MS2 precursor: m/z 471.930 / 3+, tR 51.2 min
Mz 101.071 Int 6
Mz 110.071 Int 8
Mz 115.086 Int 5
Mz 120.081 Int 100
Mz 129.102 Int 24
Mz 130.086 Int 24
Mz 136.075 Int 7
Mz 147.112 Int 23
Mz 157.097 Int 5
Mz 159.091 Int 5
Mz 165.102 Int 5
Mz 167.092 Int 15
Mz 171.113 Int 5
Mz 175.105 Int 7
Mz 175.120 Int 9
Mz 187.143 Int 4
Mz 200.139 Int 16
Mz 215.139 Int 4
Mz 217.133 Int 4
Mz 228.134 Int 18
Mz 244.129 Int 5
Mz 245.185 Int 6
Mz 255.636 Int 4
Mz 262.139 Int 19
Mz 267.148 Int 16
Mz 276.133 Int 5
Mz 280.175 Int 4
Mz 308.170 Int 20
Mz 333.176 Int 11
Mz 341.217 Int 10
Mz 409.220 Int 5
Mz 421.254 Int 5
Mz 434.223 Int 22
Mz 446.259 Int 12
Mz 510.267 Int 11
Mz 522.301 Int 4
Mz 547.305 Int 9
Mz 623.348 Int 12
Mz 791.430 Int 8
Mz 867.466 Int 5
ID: (+57.02)-TTIHLPFITADK, probability 0.45 / TTIH(+57.02)LPFITADK, probability 0.30
Fragment ions (best match): y1 = 147.112, y2 = 262.139, y3 = 333.176, y3 2+ = 167.092, y4 = 434.223, y5 = 547.305, y7 = 791.430, b4 = 510.267, b4 2+ = 255.636, b5 = 623.348, b7 = 867.466, y1-H2O = 129.102, y1-NH3 = 130.086, y2-H2O = 244.129, internal-TI-CO = 187.143, internal-TI = 215.139, immonium H = 110.071, immonium F = 120.081

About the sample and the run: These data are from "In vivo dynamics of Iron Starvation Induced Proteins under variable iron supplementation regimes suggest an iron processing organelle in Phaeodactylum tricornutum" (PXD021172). The sample material stems from Phaeodactylum tricornutum. Recorded for this sample: material: cells. The proteins were cleaved with trypsin. MS used: Q Exactive Plus.